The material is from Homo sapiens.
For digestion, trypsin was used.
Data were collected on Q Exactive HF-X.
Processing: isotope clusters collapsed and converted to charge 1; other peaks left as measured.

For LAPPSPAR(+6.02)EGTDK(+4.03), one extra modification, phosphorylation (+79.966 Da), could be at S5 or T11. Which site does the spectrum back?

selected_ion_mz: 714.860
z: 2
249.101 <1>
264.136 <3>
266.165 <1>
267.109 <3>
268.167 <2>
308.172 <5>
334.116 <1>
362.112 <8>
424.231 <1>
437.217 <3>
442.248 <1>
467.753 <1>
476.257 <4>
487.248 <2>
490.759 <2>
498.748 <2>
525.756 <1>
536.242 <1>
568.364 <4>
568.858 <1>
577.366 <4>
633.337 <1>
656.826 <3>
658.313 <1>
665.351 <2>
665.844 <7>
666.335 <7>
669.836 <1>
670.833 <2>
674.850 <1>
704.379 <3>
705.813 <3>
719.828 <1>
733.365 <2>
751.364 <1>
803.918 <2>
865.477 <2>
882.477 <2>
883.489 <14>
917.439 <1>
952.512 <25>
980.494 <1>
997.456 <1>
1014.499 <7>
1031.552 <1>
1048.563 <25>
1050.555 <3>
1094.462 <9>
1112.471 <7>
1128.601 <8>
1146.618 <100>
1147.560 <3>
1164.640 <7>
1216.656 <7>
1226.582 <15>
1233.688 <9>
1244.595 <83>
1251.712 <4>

The modification must be on S5, not on T11, to fit y4 at 424.231, y8^2 at 442.248 and y8 at 883.489. Result: site S5, LAPPS(+79.97)PAR(+6.02)EGTDK(+4.03).

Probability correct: 99%
Ions assigned:
ion	m/z
y2	266.165
internal-PPS(+79.97)	362.112
y4	424.231
y8^2	442.248
y9^2	525.756
y5-NH3	536.242
y12^2	658.313
y8-H2O	865.477
y8	883.489
y9-H3PO4	952.512
y11-H3PO4	1146.618
y10	1147.560
y11-H2O	1226.582
y11	1244.595